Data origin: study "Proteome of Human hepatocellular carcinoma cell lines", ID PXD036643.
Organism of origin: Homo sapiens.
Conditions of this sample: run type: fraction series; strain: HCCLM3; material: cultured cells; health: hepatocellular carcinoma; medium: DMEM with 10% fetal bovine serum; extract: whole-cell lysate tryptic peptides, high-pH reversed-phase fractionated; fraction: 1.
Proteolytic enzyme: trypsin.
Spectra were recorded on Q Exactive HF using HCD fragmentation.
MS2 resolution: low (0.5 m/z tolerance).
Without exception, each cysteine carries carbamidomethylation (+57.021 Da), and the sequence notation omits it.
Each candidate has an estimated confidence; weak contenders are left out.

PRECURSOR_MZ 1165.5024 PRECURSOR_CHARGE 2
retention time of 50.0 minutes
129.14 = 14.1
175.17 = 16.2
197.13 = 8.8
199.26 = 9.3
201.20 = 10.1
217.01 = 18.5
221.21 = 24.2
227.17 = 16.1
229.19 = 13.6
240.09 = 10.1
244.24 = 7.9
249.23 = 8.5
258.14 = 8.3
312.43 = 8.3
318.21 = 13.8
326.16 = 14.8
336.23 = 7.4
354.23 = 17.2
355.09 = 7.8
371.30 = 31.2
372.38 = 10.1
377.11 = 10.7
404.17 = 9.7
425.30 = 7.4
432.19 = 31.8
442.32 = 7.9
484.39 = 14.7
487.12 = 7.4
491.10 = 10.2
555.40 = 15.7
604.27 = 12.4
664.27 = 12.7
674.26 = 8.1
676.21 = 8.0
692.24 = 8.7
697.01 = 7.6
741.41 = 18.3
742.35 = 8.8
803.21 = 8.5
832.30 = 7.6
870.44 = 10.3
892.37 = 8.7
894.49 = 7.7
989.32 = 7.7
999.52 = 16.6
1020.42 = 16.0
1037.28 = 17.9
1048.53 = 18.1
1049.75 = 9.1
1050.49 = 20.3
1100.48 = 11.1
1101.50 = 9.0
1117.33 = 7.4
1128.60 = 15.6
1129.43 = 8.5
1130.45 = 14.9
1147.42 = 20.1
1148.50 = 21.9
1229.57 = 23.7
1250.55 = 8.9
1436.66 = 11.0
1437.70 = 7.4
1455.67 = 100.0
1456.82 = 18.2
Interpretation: TFSECSYPETEEEGEALPVR, confident
Molecular formula: C99H148N24O39S; Error: -6.6 ppm; Bond coverage: 12 of 19; Protein match: DENN domain-containing protein 2B (DENND2B, P78524); Location: 231-250; Measured neutral mass: 2328.990 Da
Annotation:
129.14 = 14.1 ?
175.17 = 16.2 y1
197.13 = 8.8 ?
199.26 = 9.3 ?
201.20 = 10.1 ?
217.01 = 18.5 ?
221.21 = 24.2 a2
227.17 = 16.1 ?
229.19 = 13.6 ?
240.09 = 10.1 ?
244.24 = 7.9 ?
249.23 = 8.5 b2
258.14 = 8.3 ?
312.43 = 8.3 ?
318.21 = 13.8 b3-H2O
326.16 = 14.8 ?
336.23 = 7.4 b3
354.23 = 17.2 y3-NH3
355.09 = 7.8 ?
371.30 = 31.2 y3
372.38 = 10.1 y3 13C
377.11 = 10.7 ?
404.17 = 9.7 ?
425.30 = 7.4 ?
432.19 = 31.8 ?
442.32 = 7.9 ?
484.39 = 14.7 y4
487.12 = 7.4 ?
491.10 = 10.2 ?
555.40 = 15.7 y5
604.27 = 12.4 ?
664.27 = 12.7 ?
674.26 = 8.1 ?
676.21 = 8.0 ?
692.24 = 8.7 ?
697.01 = 7.6 ?
741.41 = 18.3 y7
742.35 = 8.8 y7 13C
803.21 = 8.5 ?
832.30 = 7.6 ?
870.44 = 10.3 y8
892.37 = 8.7 ?
894.49 = 7.7 ?
989.32 = 7.7 ?
999.52 = 16.6 y9
1020.42 = 16.0 ?
1037.28 = 17.9 ?
1048.53 = 18.1 ?
1049.75 = 9.1 ?
1050.49 = 20.3 ?
1100.48 = 11.1 ?
1101.50 = 9.0 b9
1117.33 = 7.4 ?
1128.60 = 15.6 y10
1129.43 = 8.5 y10 13C
1130.45 = 14.9 ?
1147.42 = 20.1 ?
1148.50 = 21.9 ?
1229.57 = 23.7 y11
1250.55 = 8.9 ?
1436.66 = 11.0 ?
1437.70 = 7.4 ?
1455.67 = 100.0 y13
1456.82 = 18.2 y13 13C